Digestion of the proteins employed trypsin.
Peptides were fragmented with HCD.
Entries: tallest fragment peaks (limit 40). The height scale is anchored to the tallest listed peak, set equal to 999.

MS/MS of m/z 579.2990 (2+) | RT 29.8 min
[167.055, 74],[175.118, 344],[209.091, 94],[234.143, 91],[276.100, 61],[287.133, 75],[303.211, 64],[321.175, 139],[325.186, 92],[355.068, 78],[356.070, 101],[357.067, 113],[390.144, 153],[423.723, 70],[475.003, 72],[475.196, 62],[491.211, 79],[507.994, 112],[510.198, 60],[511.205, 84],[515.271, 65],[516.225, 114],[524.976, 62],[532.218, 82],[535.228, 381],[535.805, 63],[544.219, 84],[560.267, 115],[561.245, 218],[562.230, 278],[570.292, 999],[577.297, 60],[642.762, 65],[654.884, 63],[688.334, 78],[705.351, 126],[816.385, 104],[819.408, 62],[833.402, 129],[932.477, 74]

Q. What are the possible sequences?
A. {"QPVQQQQSSK": 0.99}

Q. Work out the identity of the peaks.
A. 234.14: y2, 321.18: y3, 577.30: y5, 705.35: y6, 833.40: y7, 932.48: y8, 515.27: y9 2+, 325.19: b3, 560.27: y5-NH3, 688.33: y6-NH3, 816.39: y7-NH3, 209.09: b2-NH3, 819.41: b7-H2O, 570.29: parent-H2O 2+

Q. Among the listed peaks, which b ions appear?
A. b3.

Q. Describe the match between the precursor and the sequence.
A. The calculated m/z comes out at 579.2991, for an error of -0.2 ppm.

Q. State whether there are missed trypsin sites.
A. There are none.